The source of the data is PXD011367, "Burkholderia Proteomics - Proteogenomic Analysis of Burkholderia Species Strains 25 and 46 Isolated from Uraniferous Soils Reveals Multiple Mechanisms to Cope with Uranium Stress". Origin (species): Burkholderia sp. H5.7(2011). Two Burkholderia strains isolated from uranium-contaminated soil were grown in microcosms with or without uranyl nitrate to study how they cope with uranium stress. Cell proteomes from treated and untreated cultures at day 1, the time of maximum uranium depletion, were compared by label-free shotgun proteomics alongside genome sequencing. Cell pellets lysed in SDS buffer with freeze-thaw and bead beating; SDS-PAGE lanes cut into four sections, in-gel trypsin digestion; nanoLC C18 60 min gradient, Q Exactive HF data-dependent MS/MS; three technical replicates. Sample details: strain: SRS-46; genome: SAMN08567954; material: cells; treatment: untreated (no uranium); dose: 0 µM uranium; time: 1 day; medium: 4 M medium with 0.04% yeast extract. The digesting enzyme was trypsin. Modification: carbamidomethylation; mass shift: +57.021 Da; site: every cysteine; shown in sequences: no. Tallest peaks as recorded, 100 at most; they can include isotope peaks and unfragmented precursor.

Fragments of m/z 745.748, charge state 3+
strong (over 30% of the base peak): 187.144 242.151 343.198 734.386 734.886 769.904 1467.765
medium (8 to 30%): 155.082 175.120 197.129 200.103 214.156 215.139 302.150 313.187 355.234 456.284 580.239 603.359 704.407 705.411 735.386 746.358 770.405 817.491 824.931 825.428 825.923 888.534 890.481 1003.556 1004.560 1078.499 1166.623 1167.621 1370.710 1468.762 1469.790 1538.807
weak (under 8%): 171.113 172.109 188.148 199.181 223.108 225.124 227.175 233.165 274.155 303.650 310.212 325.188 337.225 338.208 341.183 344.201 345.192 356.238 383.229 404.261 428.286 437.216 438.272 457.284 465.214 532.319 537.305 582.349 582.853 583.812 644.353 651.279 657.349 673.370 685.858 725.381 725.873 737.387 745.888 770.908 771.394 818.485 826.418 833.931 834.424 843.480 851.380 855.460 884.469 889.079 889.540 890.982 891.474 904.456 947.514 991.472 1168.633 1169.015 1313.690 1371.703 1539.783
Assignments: y1 at 175.120 | y3 at 404.261 | y4 at 532.319 | y5 at 603.359 | y6 at 704.407 | y7 at 817.491 | y8 at 888.534 | y9 at 1003.556 | y10 at 1166.623 | y10 2+ at 583.812 | y11 at 1313.690 | y11 2+ at 657.349 | y12 at 1370.710 | y12 2+ at 685.858 | y13 at 1467.765 | y13 2+ at 734.386 | y14 at 1538.807 | y14 2+ at 769.904 | y15 2+ at 833.931 | y16 2+ at 890.481 | b2 at 215.139 | b3 at 343.198 | b4 at 456.284 | y13-H2O 2+ at 725.381 | y13-NH3 2+ at 725.873 | y15-H2O 2+ at 824.931 | y15-NH3 2+ at 825.428 | b2-H2O at 197.129 | b3-H2O at 325.188 | b4-H2O at 438.272 | a2 at 187.144 | a4 at 428.286 | internal-PG at 155.082 | internal-QA-CO at 172.109 | internal-LI-CO at 199.181 | internal-QA at 200.103 | internal-LQ-CO at 214.156 | internal-LI at 227.175 | internal-LQ at 242.151 | internal-PGF at 302.150 | internal-IQA at 313.187 | internal-LQL at 355.234 | internal-PGFY at 465.214 | internal-PGFYD at 580.239 | internal-PGFYDA at 651.279 | a2 13C at 188.148 | b3 13C at 344.201 | internal-LQL 13C at 356.238 | b4 13C at 457.284 | y6 13C at 705.411 | y13 2+ 13C at 734.886 | y13 2+ 13C2 at 735.386 | y14 2+ 13C at 770.405 | y14 2+ 13C2 at 770.908 | y15-NH3 2+ 13C at 825.923 | y15-NH3 2+ 13C2 at 826.418 | y8 13C at 889.540 | y16 2+ 13C at 890.982 | y9 13C at 1004.560 | y10 13C at 1167.621 | y10 13C2 at 1168.633 | y12 13C at 1371.703 | y13 13C at 1468.762
Match: TLQLIQAPGFYDALTAQTKR (almost certain, 99%)
Mods: none
Calculated mass: 2234.2059 Da